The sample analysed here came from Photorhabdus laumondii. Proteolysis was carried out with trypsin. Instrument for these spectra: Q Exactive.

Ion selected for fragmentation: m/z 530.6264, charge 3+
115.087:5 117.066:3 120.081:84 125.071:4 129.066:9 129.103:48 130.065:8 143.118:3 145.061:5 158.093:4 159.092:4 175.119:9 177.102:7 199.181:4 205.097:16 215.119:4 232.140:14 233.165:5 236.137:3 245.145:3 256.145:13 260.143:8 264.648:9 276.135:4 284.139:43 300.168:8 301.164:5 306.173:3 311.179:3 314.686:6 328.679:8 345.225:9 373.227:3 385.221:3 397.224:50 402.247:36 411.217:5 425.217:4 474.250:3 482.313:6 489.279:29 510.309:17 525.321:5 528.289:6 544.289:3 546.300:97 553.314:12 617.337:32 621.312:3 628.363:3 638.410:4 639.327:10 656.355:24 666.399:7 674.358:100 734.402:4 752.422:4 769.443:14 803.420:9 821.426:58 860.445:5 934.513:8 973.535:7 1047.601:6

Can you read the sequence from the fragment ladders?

The precursor m/z of 530.6264 at charge 3+ translates to a neutral mass of 1588.857 Da.

Series: y; read from: C-terminus; start: water plus a proton (19.018):
y1 175.119: +156.101 = R
y2 232.140: +57.021 = G
y3 345.225: +113.085 = L/I
y4 402.247: +57.022 = G
y5 489.279: +87.032 = S
y6 546.300: +57.021 = G
y7 617.337: +71.037 = A
y8 674.358: +57.021 = G
y9 821.426: +147.068 = F
y10 934.513: +113.087 = L/I
y11 1047.601: +113.088 = L/I
How far from the last y ion to MH+? 542.26 = a gap that this step does not resolve

Reading the b ions from the N-terminus, with a proton (1.007) as the start:
b2 260.143: +259.136 = possibly K + M
b? 656.355: +396.212 = a gap that this step does not resolve
b? 769.443: +113.088 = L/I
b? 973.535: +204.092 = possibly F + G

Joining the ladders at b 260.143 and y 1047.601: 283.13 = possibly P + W

Sequence with mass gaps: <gap 259.136><gap 283.13>LLFGAGSGLGR. Leu and Ile weigh the same, so both are written L.

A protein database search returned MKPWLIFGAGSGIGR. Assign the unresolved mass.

The gap of 259.136 is MK, calculated 259.135.
The gap of 283.13 is PW, calculated 283.132.
Calculated mass 1588.855 Da; observed 1588.857 Da.

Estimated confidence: 0.98
Peak assignments:
117.066,internal GS-CO
120.081,imm F
129.066,internal GA
145.061,internal GS
158.093,y1-NH3
159.092,imm W
175.119,y1
177.102,internal FG-CO
205.097,internal FG
232.140,y2
236.137,y5-H2O++
245.145,y5++
256.145,internal PW-CO
260.143,b2
264.648,y6-H2O++
276.135,internal FGA
284.139,internal PW
300.168,y7-H2O++
345.225,y3
397.224,internal PWL
402.247,y4
411.217,y9++
489.279,y5
510.309,internal PWLI
525.321,internal KPWL
528.289,y6-H2O
546.300,y6
617.337,y7
628.363,a5
639.327,b5-NH3
656.355,b5
674.358,y8
752.422,b6-NH3
769.443,b6
803.420,y9-H2O
821.426,y9
934.513,y10
973.535,b8
1047.601,y11